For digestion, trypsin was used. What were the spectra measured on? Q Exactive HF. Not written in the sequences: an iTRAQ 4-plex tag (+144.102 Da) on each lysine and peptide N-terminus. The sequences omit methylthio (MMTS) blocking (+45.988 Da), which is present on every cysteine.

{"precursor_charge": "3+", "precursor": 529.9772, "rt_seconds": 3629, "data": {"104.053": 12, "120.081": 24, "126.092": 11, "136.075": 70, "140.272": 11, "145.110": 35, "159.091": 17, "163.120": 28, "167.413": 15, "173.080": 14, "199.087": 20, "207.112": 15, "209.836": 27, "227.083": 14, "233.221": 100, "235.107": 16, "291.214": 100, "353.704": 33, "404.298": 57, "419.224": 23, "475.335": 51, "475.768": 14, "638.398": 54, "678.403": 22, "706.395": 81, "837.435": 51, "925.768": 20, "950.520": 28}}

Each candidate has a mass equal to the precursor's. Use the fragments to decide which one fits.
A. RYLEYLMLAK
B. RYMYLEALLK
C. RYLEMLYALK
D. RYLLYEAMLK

Answer: C, RYLEMLYALK.

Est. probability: 99%
Peak assignments: y(1) at 291.214, b(4) at 706.395, imm. Y at 136.075, y(2) at 404.298, y(4) at 638.398, y(3) at 475.335, b(5) at 837.435, whole tag at 145.110, b(4)(2+) at 353.704, b(6) at 950.520, b(5)(2+) at 419.224, a(4) at 678.403, internal YA at 235.107, internal YA-CO at 207.112, b(6)(2+) at 475.768, imm. M at 104.053